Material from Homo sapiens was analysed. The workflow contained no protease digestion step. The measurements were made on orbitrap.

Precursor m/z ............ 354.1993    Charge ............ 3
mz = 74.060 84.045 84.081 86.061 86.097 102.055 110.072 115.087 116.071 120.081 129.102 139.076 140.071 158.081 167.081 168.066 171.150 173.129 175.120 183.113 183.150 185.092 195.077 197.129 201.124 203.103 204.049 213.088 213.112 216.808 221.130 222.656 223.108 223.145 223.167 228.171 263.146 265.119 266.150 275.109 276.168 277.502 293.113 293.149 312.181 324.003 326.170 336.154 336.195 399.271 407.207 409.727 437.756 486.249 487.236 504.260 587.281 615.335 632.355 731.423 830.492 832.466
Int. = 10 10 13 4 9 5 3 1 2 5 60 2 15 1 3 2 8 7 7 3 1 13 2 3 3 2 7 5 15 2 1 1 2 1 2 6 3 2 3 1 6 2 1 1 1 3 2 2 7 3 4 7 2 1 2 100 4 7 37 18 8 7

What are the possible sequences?
ETVVKPMTR
Match probability: 0.99
Other candidates: none found

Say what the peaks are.
y1 +R at 175.12, y2 +T at 276.17, y3 +M at 407.21, y4 +P at 504.26, y5 +K at 632.36, y6 +V at 731.42, y7 +V at 830.49, y7^3+ at 277.50, y4-H2O at 486.25, y4-NH3 at 487.24, b2-H2O at 213.09, a1 at 102.06, a2 at 203.10, int. TV-CO at 173.13, int. TV-H2O at 183.11, int. TV at 201.12, int. VK at 228.17, immonium T at 74.06, immonium E-H2O at 84.05, immonium K-NH3 at 84.08